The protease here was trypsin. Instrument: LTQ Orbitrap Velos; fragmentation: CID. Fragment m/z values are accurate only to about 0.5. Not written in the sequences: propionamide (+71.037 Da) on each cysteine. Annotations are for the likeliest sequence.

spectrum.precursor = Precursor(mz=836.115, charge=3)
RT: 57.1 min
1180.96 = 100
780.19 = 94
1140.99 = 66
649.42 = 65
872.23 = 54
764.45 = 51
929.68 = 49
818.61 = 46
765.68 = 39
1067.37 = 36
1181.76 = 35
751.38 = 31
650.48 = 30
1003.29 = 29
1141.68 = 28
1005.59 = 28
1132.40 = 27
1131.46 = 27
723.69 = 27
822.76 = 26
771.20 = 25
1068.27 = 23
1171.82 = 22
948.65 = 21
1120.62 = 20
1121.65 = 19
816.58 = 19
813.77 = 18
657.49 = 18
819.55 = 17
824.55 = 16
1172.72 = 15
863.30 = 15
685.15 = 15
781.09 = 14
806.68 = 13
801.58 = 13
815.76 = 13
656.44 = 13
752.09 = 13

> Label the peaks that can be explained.
649.42: y(5), 764.45: y(6), 948.65: y(8), 1005.59: y(9), 1120.62: y(10), 1140.99: y(21)++, 816.58: b(8), 751.38: b(14)++, 780.19: b(15)++, 872.23: b(17)++, 1003.29: b(19)++, 1067.37: b(20)++, 1180.96: b(22)++, 685.15: b(13)-H2O++, 771.20: b(15)-H2O++, 1171.82: b(22)-H2O++, 929.68: b(18)++ or b(9), 650.48: y(5) isotope

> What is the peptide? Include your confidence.
IIGANPHIIIQSEDGIADFQQVK
Est. probability: 0.99

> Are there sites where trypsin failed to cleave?
Missed sites: 0.